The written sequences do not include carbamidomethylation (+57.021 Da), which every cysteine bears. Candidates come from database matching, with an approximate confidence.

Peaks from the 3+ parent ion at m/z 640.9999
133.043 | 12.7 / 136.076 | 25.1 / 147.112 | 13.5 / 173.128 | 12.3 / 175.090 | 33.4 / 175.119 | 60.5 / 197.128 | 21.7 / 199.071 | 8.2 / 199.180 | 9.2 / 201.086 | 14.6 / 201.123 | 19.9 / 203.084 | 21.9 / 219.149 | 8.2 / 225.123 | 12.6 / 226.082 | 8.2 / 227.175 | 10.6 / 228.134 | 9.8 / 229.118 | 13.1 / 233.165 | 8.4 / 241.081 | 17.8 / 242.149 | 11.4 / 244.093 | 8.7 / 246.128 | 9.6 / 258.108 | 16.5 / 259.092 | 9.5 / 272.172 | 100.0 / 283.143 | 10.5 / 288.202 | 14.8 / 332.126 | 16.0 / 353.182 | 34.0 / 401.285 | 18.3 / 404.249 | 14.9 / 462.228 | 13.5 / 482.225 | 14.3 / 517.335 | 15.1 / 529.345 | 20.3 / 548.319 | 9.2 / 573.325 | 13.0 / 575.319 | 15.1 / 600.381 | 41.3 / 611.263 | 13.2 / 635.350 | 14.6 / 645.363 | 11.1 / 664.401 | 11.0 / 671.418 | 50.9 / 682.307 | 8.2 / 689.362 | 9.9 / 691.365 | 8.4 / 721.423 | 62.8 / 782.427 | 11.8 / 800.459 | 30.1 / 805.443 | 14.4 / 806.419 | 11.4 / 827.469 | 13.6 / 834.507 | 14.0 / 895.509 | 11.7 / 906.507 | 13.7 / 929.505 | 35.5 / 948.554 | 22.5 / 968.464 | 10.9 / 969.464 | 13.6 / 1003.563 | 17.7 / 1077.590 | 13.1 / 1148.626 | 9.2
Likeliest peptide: M[Oxidation]NANSLLASPTGLSPYLR
Match probability: 90%
Theoretical neutral mass: 1919.9775 Da
Explained intensity: 14%
Backbone bonds with an ion: 7 of 17
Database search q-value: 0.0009
Neutral mass: 1919.978 Da
Labelled peaks:
136.08,imm(Y)
175.12,y1
288.20,y2
548.32,y4
635.35,y5
805.44,y7
906.51,y8
1003.56,y9
Probably mixed in: MAENLGFLGSLK, 2+, precursor 640.34. Ions: y1 147.11, b2 203.08, b3 332.13, y4 404.25, y5 517.34, y6 664.40, y7 721.42, y8 834.51, y9 948.55, y10 1077.59, y11 1148.63

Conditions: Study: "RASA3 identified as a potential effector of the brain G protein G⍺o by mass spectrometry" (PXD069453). Biological source: Mus musculus. The sample: material: whole brain lysate immunoprecipitate; treatment: control IgG IP; extract: gel plug in-gel tryptic digest. The protease here was trypsin. Mass spectrometer used: Q Exactive Plus.